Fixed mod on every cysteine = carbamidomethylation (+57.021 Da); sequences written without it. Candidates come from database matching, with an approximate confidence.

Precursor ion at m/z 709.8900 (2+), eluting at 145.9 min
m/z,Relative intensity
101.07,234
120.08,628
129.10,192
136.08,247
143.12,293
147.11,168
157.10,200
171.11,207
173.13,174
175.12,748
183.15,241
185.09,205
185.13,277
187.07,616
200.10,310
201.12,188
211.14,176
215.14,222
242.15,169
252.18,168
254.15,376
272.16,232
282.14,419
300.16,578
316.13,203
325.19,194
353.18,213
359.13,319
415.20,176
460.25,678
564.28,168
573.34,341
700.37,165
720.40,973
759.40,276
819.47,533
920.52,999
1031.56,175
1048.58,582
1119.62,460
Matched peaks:
ion	m/z
y8	920.52
y6	720.40
y1	175.12
y4	460.25
imm. F	120.08
b2	187.07
y9	1048.58
b3	300.16
y7	819.47
y10	1119.62
b3-H2O	282.14
y5	573.34
int AQ	200.10
int GI-CO	143.12
int IA	185.13
imm. Q	101.07
a3	272.16
b4-H2O	353.18
int GI	171.11
int TV	201.12
y9-NH3	1031.56
int TV-CO	173.13
int GIA	242.15
Rank 1: EGIAQTVFLGLN[+0.9840]R (probable, 90%)
Mods: deamidation on N12; Molecular formula: C63H103N17O20; Matched intensity: 73%; From protein: Glutathione synthetase (GSS, P48637); Location: 113-125; Species: Homo sapiens; Neutral mass: 1417.765 Da; Residues whose order the peaks leave open: E1-G2, G10-N12

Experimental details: This one is from Homo sapiens. Experimental condition: material: prostate tissue, formalin-fixed paraffin-embedded; method: Super-SILAC spike-in standard, SAX fractionation, Q Exactive; extract: whole cell protein extract, FASP digest. Cleaved with trypsin. The fragmentation method was HCD.